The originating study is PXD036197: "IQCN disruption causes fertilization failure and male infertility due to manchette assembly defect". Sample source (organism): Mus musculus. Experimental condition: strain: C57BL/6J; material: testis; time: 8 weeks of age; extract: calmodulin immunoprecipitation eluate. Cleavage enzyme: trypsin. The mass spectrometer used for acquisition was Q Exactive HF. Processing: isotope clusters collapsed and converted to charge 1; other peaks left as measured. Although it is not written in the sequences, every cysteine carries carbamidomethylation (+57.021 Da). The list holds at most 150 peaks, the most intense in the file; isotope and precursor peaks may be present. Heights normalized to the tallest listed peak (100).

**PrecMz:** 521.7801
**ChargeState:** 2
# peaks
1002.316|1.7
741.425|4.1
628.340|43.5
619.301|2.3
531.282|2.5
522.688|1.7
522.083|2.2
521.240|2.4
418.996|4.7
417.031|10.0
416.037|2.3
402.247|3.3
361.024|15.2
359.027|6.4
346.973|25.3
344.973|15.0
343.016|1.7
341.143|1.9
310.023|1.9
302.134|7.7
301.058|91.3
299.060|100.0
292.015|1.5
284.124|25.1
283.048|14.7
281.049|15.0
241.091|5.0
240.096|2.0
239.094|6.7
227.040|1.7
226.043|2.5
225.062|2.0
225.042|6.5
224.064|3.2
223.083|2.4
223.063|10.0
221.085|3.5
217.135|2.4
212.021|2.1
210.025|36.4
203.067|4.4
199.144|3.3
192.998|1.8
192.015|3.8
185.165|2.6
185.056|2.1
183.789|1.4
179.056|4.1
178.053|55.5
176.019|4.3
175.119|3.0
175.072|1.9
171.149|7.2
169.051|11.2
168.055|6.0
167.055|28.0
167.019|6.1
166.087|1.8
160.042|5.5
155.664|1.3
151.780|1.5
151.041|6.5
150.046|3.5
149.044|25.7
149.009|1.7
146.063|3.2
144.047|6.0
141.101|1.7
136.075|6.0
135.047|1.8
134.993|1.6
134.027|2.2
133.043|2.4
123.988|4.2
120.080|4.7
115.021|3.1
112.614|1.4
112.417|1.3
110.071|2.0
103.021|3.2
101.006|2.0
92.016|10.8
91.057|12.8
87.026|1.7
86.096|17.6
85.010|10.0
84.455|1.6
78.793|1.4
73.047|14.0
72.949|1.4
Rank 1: DSVIPENIR
Confidence: good, 90%
Elemental formula: C44H75N13O16; Share of listed intensity explained: 14%; Backbone bonds with an ion: 6 of 8; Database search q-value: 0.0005; Protein: Ciliary microtubule inner protein 4 (Cimip4, Q9D9J2); Location: 127-135; Taxon: Mus musculus; Observed mass: 1041.546 Da; Order taken from the database: D1-S2, N7-I8
Labelled peaks: 628.340 y5, 284.124 b3-H2O, 86.096 imm L/I, 302.134 b3, 203.067 b2, 741.425 y6, 402.247 y3, 175.119 y1, 531.282 y4, 185.056 b2-H2O, 175.072 a2